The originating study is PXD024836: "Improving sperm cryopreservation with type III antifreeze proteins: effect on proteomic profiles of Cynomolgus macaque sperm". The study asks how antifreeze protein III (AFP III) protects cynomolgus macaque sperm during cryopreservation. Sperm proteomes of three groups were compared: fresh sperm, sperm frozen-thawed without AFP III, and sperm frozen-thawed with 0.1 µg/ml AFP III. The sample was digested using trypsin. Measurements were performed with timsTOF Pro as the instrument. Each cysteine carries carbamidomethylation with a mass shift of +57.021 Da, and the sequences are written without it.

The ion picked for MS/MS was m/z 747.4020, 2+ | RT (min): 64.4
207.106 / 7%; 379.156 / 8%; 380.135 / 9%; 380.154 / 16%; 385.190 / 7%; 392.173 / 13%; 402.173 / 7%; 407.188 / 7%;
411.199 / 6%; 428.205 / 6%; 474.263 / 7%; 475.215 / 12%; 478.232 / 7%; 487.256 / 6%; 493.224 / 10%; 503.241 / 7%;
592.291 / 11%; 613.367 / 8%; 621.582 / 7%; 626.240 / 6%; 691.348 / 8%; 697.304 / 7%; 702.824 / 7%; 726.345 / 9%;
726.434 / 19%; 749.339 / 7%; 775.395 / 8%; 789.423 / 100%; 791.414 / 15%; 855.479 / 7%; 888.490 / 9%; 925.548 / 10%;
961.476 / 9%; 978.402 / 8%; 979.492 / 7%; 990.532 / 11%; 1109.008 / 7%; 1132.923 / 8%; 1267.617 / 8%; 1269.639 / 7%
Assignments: 789.423 = y6, 888.490 = y7 +V, 1267.617 = y10 +YDT, 925.548 = y8-CH4SO, 487.256 = b4-H2O
Proposed sequence: ILYDTVPVM(ox)WLK
Certainty: 0.40
Also possible: nothing close